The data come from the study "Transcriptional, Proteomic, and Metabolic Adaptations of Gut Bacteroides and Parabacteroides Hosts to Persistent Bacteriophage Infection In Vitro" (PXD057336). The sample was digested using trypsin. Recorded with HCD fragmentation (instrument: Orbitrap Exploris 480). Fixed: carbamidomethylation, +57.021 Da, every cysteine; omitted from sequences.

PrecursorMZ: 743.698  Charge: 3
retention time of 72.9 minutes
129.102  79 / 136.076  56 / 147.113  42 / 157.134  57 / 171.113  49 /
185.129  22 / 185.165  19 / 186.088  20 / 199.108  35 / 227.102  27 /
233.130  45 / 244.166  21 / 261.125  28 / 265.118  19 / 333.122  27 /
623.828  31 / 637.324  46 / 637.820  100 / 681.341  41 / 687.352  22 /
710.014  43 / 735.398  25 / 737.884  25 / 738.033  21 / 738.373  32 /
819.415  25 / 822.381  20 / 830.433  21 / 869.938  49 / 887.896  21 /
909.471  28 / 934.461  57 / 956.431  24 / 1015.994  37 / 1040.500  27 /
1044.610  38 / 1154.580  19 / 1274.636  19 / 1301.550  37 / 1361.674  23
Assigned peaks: 147.113 = y1 | 623.828 = y11++ | 1361.674 = y12 | 681.341 = y12++ | 737.884 = y13++ | 819.415 = y14++ | 869.938 = y15++ | 934.461 = y16++ | 1015.994 = y17++ | 710.014 = y18+++ | 199.108 = b2 | 129.102 = y1-H2O | 261.125 = y2-NH3 | 687.352 = y6-H2O | 171.113 = a2 | 136.076 = immonium Y
ID: TPYETYLN[+0.9840]GLDKQEIANMK (confidence 90%)
Molecular formula: C98H153N23O34S
Calculated mass: 2228.0671 Da
Backbone bonds with an ion: 9 of 18